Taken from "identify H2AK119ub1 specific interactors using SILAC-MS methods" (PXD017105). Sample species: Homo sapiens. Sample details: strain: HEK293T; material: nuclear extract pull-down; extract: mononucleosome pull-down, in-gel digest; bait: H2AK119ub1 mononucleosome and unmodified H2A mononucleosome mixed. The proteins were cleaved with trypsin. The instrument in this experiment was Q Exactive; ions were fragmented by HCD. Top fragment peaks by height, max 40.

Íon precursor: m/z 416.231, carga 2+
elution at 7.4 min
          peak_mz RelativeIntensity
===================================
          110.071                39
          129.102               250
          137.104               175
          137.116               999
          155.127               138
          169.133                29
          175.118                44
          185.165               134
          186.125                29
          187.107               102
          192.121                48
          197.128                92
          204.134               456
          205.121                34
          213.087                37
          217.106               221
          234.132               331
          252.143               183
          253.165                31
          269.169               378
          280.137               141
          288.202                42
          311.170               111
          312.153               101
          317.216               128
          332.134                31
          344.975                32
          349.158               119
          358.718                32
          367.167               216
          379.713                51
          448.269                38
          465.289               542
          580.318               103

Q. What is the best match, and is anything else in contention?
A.
1) DK(+8)DPVNK(+8): confident, 99%

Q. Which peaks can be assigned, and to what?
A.
137.116,y1-H2O
465.289,y4
269.169,y2
234.132,b2-H2O
367.167,b3
252.143,b2
155.127,y1
349.158,b3-H2O
311.170,int. PVN
580.318,y5
312.153,int. DPV
358.718,y6^2

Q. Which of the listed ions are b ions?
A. b2 and b3.

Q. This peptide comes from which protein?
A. Small ribosomal subunit protein eS25 (RPS25, P62851), residues 19 to 25.

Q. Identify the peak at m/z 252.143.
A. Ion: b2. m/z: 252.143. Corresponds to the first 2 residues (DK), charge 1+.

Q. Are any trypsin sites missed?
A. The peptide contains none.